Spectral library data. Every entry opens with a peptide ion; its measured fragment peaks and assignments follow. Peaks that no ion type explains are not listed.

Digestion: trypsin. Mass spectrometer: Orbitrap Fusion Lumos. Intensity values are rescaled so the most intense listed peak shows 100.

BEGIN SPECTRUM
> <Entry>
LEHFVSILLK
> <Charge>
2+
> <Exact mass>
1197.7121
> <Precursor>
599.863
956.590 100 y8, 819.531 52 y7
147.113 39 y1, 110.071 36 imm(H)
380.192 35 b3, 808.434 28 b7-H2O
672.465 28 y6, 260.196 26 y2
1198.719 24 p, 129.102 24 y1-H2O
215.139 21 a2, 130.086 20 y1-NH3
826.446 18 b7, 713.360 17 b6
939.525 17 b8, 285.134 16 HF internal
626.327 15 b5, 573.396 15 y5
527.261 14 b4, 1067.626 13 y9-H2O
199.180 12 IL-CO internal, 695.353 11 b6-H2O
373.280 11 y3, 257.139 10 HF-CO internal
242.186 8 y2-H2O, 1085.632 8 y9
267.107 8 EH internal, 362.178 7 b3-H2O
249.098 7 EH-H2O internal, 499.269 6 a4
227.175 6 IL internal, 243.133 6 b2
120.080 5 imm(F), 225.123 4 b2-H2O
201.122 3 SI internal, 921.519 3 b8-H2O
102.054 3 imm(E), 183.113 2 SI-H2O internal
798.451 2 a7, 173.127 2 SI-CO internal
END SPECTRUM
Probability correct: 99%

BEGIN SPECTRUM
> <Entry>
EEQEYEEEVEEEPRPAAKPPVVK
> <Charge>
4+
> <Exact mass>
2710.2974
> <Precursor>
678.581
1546.855 100 y14, 1645.920 56 y15
1904.008 51 y17, 1417.810 47 y13
1159.728 47 y11, 1774.959 33 y16
241.081 28 b2-H2O, 1528.847 25 y14-H2O
539.354 24 y5, 369.139 19 b3-H2O
136.075 18 imm(Y), 1288.770 17 y12
259.091 16 b2, 102.055 14 a1
2033.046 14 y18, 258.108 14 EQ internal
265.118 12 EY-CO internal, 231.097 11 a2
498.181 11 b4-H2O, 293.113 11 EY internal
1885.993 10 y17-H2O, 879.465 9 y16-NH3^2
2016.025 9 y18-NH3, 370.124 8 b3-NH3
404.143 6 EYE-H2O internal, 878.976 6 y16-H2O^2
422.155 6 EYE internal, 101.071 5 imm(Q)
516.191 5 b4, 2196.112 5 y19
129.102 5 y1-H2O, 808.301 5 b6
240.098 4 EQ-H2O internal, 201.123 4 EV-CO internal
661.248 4 b5-H2O, 1008.024 3 y18-H2O^2
388.136 3 EEE internal, 937.343 3 b7
814.945 3 y15-NH3^2, 700.405 3 y13-H2O^2
229.118 3 EV internal, 442.304 3 y4
621.380 3 PRPAAK internal, 246.180 3 y2
147.112 3 y1, 790.292 3 b6-H2O
393.248 3 PPVV internal, 294.180 3 PPV internal
551.198 3 EYEE internal, 387.150 3 b3
571.849 2 y11-NH3^2, 906.573 2 y9
421.173 2 QEY internal, 814.457 2 y15-H2O^2
130.086 2 y1-NH3
END SPECTRUM
Probability correct: 99%

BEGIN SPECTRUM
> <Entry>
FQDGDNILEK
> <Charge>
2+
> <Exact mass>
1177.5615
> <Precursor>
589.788
120.081 100 imm(F), 903.440 70 y8
389.239 21 y3, 788.414 21 y7
1013.485 19 y9-H2O, 276.129 15 b2
259.107 15 b2-NH3, 616.365 10 y5
147.113 10 y1, 258.144 9 y2-H2O
402.124 9 DGDN internal, 129.102 5 y1-H2O
502.321 5 y4, 244.093 4 QD internal
130.086 4 y1-NH3, 886.416 4 y8-NH3
276.159 4 y2, 1031.489 3 y9
731.387 3 y6, 391.161 3 b3
400.181 3 GDNI internal, 374.133 2 b3-NH3
248.138 2 a2, 885.423 2 b8-H2O
243.133 2 LE internal, 287.098 2 GDN internal
228.133 1 NI internal, 101.070 1 imm(Q)
288.081 1 DGD internal, 563.211 1 b5
790.338 1 b7, 230.076 1 DN internal
END SPECTRUM
Probability correct: 99%

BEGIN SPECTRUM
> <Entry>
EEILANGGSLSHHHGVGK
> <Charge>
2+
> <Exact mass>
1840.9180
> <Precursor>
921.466
259.092 100 b2, 372.176 53 b3
1286.632 51 y13, 1357.674 35 y14
497.282 35 y5, 1172.584 34 y12
360.224 34 y4, 634.340 32 y6
354.165 25 b3-H2O, 231.097 22 a2
241.081 19 b2-H2O, 204.134 16 y2
1115.561 14 y11, 858.432 13 y8
1339.649 12 y14-H2O, 971.510 10 y9
1269.604 10 y13-NH3, 771.398 10 y7
679.335 9 y14^2, 1470.756 9 y15
275.125 9 HH internal, 735.882 8 y15^2
1058.551 7 y10, 110.071 6 imm(H)
243.134 6 EI internal, 467.247 6 b4-H2O
199.180 6 IL-CO internal, 227.175 6 IL internal
303.202 6 y3, 586.803 5 y12^2
653.306 5 b6-NH3, 792.427 5 y16^2
1345.649 5 b13, 485.257 5 b4
1268.633 5 y13-H2O, 670.827 5 y14-NH3^2
185.127 4 LA internal, 431.212 4 HHGV internal
556.302 4 b5, 538.290 4 b5-H2O
362.155 4 SHH internal, 351.176 4 HGVG internal
186.123 4 y2-H2O, 783.913 3 y16-NH3^2
195.089 3 HG internal, 129.102 3 y1-H2O
147.113 3 y1, 247.129 3 HH-CO internal
102.055 2 a1
END SPECTRUM
Probability correct: 99%